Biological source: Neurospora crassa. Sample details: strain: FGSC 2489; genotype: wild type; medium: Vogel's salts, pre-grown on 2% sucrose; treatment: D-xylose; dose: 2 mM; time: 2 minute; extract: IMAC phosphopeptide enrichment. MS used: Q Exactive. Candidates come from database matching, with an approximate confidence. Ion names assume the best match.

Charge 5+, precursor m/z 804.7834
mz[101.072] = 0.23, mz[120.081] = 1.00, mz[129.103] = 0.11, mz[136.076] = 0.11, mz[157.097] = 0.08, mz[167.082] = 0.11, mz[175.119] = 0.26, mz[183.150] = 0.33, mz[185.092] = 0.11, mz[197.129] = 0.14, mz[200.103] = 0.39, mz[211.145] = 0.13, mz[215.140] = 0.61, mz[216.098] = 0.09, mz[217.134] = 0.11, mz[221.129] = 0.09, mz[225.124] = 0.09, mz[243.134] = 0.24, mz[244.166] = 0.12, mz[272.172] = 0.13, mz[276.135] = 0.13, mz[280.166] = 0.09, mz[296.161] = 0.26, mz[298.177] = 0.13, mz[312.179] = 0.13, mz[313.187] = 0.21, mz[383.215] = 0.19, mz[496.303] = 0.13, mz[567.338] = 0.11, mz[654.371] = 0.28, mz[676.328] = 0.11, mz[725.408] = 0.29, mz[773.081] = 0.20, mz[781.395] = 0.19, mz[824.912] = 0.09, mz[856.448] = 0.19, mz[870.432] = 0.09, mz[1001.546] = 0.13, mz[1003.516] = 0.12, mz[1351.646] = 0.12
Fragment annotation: no ion series assigned
Sequence: none found